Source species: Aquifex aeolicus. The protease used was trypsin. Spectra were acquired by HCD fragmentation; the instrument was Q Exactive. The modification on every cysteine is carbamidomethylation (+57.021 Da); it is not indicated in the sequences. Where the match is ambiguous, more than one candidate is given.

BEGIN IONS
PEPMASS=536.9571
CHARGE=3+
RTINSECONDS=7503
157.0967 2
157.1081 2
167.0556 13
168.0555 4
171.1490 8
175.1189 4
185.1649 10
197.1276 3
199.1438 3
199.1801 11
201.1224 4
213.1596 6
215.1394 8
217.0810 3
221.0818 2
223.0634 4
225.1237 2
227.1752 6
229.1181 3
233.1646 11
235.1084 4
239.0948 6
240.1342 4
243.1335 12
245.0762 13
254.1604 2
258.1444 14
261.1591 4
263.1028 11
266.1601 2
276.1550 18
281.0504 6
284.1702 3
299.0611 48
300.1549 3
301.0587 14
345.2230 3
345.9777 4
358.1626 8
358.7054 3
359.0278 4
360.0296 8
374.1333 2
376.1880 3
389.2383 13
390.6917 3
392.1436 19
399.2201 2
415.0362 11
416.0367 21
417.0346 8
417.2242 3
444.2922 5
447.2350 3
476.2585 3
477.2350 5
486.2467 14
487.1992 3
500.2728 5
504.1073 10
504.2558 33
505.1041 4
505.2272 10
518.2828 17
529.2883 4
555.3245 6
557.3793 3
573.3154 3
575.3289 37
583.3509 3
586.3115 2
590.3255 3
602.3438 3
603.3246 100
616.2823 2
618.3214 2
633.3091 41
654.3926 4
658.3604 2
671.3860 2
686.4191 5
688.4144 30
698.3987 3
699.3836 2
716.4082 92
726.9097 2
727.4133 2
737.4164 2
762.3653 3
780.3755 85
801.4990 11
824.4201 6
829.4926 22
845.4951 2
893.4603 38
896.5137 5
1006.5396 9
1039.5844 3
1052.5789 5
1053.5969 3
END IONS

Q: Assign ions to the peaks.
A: 276.1550 -> y2 | 389.2383 -> y3 | 518.2828 -> y4 | 633.3091 -> y5 | 780.3755 -> y6 | 390.6917 -> y6^2 | 893.4603 -> y7 | 447.2350 -> y7^2 | 1006.5396 -> y8 | 254.1604 -> b2 | 417.2242 -> b3 | 504.2558 -> b4 | 603.3246 -> b5 | 716.4082 -> b6 | 358.7054 -> b6^2 | 829.4926 -> b7 | 258.1444 -> y2-H2O | 500.2728 -> y4-H2O | 616.2823 -> y5-NH3 | 762.3653 -> y6-H2O | 486.2467 -> b4-H2O | 698.3987 -> b6-H2O | 699.3836 -> b6-NH3 | 658.3604 -> b11-H2O^2 | 476.2585 -> a4 | 575.3289 -> a5 | 688.4144 -> a6 | 801.4990 -> a7 | 185.1649 -> int. VL-CO | 199.1801 -> int. LL-CO | 213.1596 -> int. VL | 215.1394 -> int. EI-CO | 217.0810 -> int. DE-CO | 225.1237 -> int. EI-H2O | 227.1752 -> int. LL | 233.1646 -> int. LF-CO | 235.1084 -> int. FD-CO | 243.1335 -> int. EI | 245.0762 -> int. DE | 261.1591 -> int. LF | 263.1028 -> int. FD | 358.1626 -> int. DEI | 374.1333 -> int. FDE-H2O | 376.1880 -> int. LFD | 392.1436 -> int. FDE | 487.1992 -> int. DEIE | 505.2272 -> int. LFDE

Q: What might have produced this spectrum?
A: RPYSVLLFDEIEK
Estimated probability: 0.99
Alternative assignments: none in contention

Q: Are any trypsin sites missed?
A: No site was missed.